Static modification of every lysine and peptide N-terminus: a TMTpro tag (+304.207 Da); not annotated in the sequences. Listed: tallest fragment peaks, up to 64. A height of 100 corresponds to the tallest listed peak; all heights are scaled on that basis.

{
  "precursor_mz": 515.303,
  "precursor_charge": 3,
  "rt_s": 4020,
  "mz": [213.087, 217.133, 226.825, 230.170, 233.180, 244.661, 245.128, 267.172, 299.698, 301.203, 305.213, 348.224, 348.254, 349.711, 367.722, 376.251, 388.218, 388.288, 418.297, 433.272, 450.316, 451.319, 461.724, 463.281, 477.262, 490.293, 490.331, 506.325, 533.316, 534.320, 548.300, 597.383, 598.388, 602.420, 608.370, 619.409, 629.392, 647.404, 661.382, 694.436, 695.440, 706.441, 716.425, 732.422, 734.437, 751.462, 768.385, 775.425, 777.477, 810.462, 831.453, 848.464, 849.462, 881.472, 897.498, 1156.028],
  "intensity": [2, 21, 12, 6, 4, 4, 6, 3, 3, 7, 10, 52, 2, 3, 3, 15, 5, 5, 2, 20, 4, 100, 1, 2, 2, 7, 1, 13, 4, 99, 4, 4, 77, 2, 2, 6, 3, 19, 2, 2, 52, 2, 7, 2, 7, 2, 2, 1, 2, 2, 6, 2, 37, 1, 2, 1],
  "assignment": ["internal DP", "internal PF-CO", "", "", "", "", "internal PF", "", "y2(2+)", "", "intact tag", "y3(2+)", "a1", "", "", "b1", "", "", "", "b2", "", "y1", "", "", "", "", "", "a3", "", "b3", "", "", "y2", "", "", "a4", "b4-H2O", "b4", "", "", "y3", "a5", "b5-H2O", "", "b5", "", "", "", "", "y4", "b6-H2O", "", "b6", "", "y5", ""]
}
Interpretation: AGTISDPFK, probability 99%
Mods: only the fixed ones; Molecular formula: C58[13C]14H116N12[15N]4O20; Intensity explained: 84%; Cleavages seen: 8 of 8; Protein match: Alanine--tRNA ligase (alaS, P61698); Location: 181-189; Measured neutral mass: 1542.887 Da; Residues the ladder does not order: none

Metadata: The sample originates from Bdellovibrio bacteriovorus HD100. Sample conditions: strain: HD100 and K-12 MG1655; material: cell pellet; genotype: wild type; medium: Ca/HEPES buffer. Enzyme used for proteolysis: trypsin. Mass spectrometer: Orbitrap Fusion Lumos.